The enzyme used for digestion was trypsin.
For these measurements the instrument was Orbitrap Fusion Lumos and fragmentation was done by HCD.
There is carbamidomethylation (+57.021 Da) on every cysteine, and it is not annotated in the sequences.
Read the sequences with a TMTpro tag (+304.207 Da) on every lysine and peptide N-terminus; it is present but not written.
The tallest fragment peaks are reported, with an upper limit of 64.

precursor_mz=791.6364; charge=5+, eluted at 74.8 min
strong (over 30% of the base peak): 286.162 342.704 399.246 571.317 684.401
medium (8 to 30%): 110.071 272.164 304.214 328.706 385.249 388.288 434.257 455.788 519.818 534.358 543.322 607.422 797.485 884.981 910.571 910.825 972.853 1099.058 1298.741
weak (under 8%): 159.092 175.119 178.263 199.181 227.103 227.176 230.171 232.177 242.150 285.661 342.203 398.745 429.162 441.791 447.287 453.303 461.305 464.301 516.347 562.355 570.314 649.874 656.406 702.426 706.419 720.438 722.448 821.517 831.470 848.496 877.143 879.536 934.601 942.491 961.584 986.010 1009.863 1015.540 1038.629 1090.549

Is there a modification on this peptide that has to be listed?
No modifications to list.

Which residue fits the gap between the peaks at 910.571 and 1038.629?
The gap comes to 128.058. The residue that fits is glutamine (Q), residue mass 128.059.

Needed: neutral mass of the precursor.
The value is 3953.146 Da, the product of (m/z − 1.00728) and 5.

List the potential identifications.
EHIIIQWTKPESDGGNEISNYLVDKR (99%)

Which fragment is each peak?
175.119 -> y(1), 607.422 -> y(2), 304.214 -> y(2)(2+), 722.448 -> y(3), 821.517 -> y(4), 934.601 -> y(5), 1298.741 -> y(8), 649.874 -> y(8)(2+), 706.419 -> y(9)(2+), 884.981 -> y(13)(2+), 942.491 -> y(14)(2+), 986.010 -> y(15)(2+), 1099.058 -> y(17)(2+), 877.143 -> y(18)(3+), 910.825 -> y(19)(3+), 972.853 -> y(20)(3+), 1015.540 -> y(21)(3+), 434.257 -> b(1), 571.317 -> b(2), 286.162 -> b(2)(2+), 684.401 -> b(3), 342.704 -> b(3)(2+), 797.485 -> b(4), 399.246 -> b(4)(2+), 910.571 -> b(5), 455.788 -> b(5)(2+), 1038.629 -> b(6), 519.818 -> b(6)(2+), 879.536 -> b(9)(2+), 1090.549 -> y(17)-NH3(2+), 543.322 -> a(2), 656.406 -> a(3), 199.181 -> int. II-CO, 227.103 -> int. PE, 227.176 -> int. II, 242.150 -> int. IQ, 429.162 -> int. PESD, 516.347 -> int. TK-H2O, 534.358 -> int. TK, 702.426 -> int. WTK-H2O, 720.438 -> int. WTK, 848.496 -> int. QWTK, 110.071 -> H immonium, 159.092 -> W immonium

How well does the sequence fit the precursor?
The theoretical m/z is 791.6366, which gives an error of -0.3 ppm.